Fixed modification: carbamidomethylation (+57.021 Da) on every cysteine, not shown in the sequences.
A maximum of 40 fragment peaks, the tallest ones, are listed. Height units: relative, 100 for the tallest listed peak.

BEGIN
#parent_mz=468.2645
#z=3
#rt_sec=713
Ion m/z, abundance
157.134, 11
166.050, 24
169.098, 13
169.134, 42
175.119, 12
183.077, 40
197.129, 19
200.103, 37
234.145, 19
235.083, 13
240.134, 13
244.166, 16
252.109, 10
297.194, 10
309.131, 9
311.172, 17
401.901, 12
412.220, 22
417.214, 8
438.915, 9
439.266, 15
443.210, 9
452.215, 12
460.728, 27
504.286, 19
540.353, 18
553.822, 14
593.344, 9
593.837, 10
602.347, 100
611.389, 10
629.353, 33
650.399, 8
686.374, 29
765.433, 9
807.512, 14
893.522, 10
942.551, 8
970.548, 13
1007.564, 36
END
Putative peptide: AQPVNKDRFISK, 0.99
Modified residues: none; Chemical formula: C62H103N19O18; Calculated mass: 1401.7728 Da; Precursor error: -0.8 ppm; Bonds covered: 7 of 11; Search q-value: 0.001; Observed mass: 1401.772 Da
Peaks accounted for: 169.134 int. PV-CO, 183.077 b2-NH3, 197.129 int. PV, 200.103 b2, 234.145 y2, 311.172 b6-NH3^2+, 401.901 y10^3+, 439.266 int. PVNK, 504.286 y8^2+, 553.822 y9^2+, 593.344 y10-H2O^2+, 593.837 y10-NH3^2+, 602.347 y10^2+, 650.399 y5, 765.433 y6, 893.522 y7, 1007.564 y8

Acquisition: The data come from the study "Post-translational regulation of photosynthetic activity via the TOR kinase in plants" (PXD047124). The material is from Nicotiana benthamiana. Sample conditions: material: leaf; treatment: AZD-8055 (TOR inhibitor); dose: 10 µM. Cleavage enzyme: trypsin. Instrument used: Q Exactive. Fragmentation used: HCD.